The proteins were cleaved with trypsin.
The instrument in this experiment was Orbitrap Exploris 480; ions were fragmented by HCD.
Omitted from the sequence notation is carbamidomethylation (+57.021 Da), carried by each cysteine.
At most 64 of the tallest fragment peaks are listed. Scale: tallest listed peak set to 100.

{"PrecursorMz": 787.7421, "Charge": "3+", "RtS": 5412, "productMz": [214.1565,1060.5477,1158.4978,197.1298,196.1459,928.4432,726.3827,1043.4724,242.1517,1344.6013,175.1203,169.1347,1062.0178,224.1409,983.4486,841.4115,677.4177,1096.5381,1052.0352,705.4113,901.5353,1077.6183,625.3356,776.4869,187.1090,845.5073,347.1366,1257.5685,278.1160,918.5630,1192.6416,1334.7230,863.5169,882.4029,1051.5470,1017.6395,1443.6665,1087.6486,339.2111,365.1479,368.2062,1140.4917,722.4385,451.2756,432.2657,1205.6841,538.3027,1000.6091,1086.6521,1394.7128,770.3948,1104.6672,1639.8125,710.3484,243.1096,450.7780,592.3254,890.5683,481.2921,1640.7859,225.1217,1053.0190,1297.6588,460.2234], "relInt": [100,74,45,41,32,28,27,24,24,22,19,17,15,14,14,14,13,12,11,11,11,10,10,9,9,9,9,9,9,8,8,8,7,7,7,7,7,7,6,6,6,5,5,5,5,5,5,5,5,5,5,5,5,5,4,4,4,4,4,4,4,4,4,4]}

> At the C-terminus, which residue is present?
R (arginine).

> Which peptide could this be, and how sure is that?
1. QIPNRIPVVSVDDSDTSSYIR, almost certain, 99%

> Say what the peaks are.
a2 214.1565; y19++ 1060.5477; y10 1158.4978; PV internal 197.1298; y8 928.4432; y6 726.3827; y9 1043.4724; b2 242.1517; y12 1344.6013; y1 175.1203; PV-CO internal 169.1347; b2-H2O 224.1409; y7 841.4115; PNRIPV internal 677.4177; y19-NH3++ 1052.0352; b6-NH3 705.4113; b8-NH3 901.5353; y5 625.3356; VS internal 187.1090; y11 1257.5685; b8 918.5630; y19-H2O++ 1051.5470; y13 1443.6665; b10-H2O 13C 1087.6486; PNR internal 368.2062; y10-H2O 1140.4917; b6 722.4385; y4 538.3027; b9-NH3 1000.6091; b10-H2O 1086.6521; b10 1104.6672; b8-H2O++ 450.7780; b5-NH3 592.3254; a8 890.5683; IPNR internal 481.2921; b2-NH3 225.1217

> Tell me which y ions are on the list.
y1, y4, y5, y6, y7, y8, y9, y10, y11, y12, y13 and y19.

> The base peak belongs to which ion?
You are looking at a2 at m/z 214.1565, which corresponds to the first 2 residues (QI), charge 1+, minus CO.

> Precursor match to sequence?
Error in ppm: +3.1 (calculated m/z 787.7397).

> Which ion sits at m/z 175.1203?
It is y1 at m/z 175.1203: the last residue (R), charge 1+.